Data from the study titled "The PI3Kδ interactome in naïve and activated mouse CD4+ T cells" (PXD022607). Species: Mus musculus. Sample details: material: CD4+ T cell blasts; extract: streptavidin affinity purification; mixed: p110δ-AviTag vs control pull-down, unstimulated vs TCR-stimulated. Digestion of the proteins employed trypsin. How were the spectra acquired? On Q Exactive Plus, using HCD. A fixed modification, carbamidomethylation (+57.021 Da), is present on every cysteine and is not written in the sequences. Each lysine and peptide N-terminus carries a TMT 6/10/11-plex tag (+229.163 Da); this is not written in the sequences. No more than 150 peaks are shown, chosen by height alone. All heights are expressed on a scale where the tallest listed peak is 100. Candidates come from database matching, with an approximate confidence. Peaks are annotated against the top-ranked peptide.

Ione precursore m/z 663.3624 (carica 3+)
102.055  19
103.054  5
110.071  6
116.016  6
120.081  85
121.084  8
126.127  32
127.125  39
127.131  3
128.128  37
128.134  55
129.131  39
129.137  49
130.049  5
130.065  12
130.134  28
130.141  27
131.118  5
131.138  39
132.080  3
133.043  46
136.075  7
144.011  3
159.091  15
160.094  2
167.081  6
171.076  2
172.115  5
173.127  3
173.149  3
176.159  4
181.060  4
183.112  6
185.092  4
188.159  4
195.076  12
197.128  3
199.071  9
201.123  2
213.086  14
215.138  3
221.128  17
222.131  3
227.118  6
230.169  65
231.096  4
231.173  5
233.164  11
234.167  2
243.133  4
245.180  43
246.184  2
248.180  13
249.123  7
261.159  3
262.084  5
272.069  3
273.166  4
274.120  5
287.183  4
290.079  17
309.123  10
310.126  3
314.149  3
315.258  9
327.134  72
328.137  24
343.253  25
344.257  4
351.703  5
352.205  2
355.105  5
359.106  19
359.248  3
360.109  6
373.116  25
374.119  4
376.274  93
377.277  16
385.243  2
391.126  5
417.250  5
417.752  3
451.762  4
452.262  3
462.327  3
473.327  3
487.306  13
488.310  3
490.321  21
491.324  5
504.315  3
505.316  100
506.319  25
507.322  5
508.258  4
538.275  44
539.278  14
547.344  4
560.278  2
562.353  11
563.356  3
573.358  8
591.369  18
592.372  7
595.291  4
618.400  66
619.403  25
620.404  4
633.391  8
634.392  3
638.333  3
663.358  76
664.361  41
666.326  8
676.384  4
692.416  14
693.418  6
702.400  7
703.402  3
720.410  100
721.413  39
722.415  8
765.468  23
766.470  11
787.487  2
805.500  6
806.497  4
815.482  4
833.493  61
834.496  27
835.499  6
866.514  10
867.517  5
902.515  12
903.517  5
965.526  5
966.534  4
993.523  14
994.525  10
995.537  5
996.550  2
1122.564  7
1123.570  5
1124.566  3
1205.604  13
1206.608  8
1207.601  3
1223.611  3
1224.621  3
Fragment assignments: 376.274 [y1 +K]; 505.316 [y2 +E]; 618.400 [y3 +L]; 765.468 [y4 +F]; 866.514 [y5 +T]; 343.253 [b1 +I]; 490.321 [b2 +F]; 591.369 [b3 +T]; 720.410 [b4 +E]; 833.493 [b5 +L]; 993.523 [b6 +C]; 1122.564 [b7 +E]; 1223.611 [b8 +T]; 359.248 [y1-17]; 487.306 [y2-18]; 573.358 [b3-18]; 702.400 [b4-18]; 815.482 [b5-18]; 1205.604 [b8-18]; 315.258 [a1]; 462.327 [a2]; 692.416 [a4]; 805.500 [a5]; 965.526 [a6]; 213.086 [int TE-18]; 215.138 [int EL-28]; 221.128 [int FT-28]; 231.096 [int TE]; 233.164 [int FL-28]; 243.133 [int EL]; 249.123 [int FT]; 261.159 [int FL]; 262.084 [int CE-28]; 272.069 [int CE-18]; 274.120 [int LC]; 290.079 [int CE]; 373.116 [int CET-18]; 391.126 [int CET]; 102.055 [imm(E)]; 120.081 [imm(F)]; 133.043 [imm(C(cam))]; 230.169 [intact tag]; 126.127 [reporter]; 127.125 [reporter]; 127.131 [reporter]; 128.128 [reporter]; 128.134 [reporter]; 129.131 [reporter]; 129.137 [reporter]; 130.134 [reporter]; 130.141 [reporter]; 131.138 [reporter]; 121.084 [imm(F) 13C]; 222.131 [int FT-28 13C]; 231.173 [intact tag 13C]; 234.167 [int FL-28 13C]; 344.257 [b1 13C]; 374.119 [int CET-18 13C]; 377.277 [y1 13C]; 488.310 [y2-18 13C]; 491.324 [b2 13C]; 506.319 [y2 13C]; 507.322 [y2 13C2]; 592.372 [b3 13C]; 619.403 [y3 13C]; 620.404 [y3 13C2]; 693.418 [a4 13C]; 703.402 [b4-18 13C]; 721.413 [b4 13C]; 722.415 [b4 13C2]; 766.470 [y4 13C]; 806.497 [a5 13C]; 834.496 [b5 13C]; 835.499 [b5 13C2]; 867.517 [y5 13C]; 966.534 [a6 13C]; 994.525 [b6 13C]; 1123.570 [b7 13C]; 1124.566 [b7 13C2]; 1206.608 [b8-18 13C]; 1207.601 [b8-18 13C2]; 1224.621 [b8 13C]
Best match: IFTELCETFLEK (99%)
PTMs: only the fixed ones; Molecular formula: C86[13C]8H148N16[15N]2O26S; Calculated mass: 1987.0742 Da; Precursor error: -4.4 ppm; Matched intensity: 71%; Backbone bonds with an ion: 11 of 11; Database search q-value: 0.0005; Species: Mus musculus; Residues the ladder does not order: none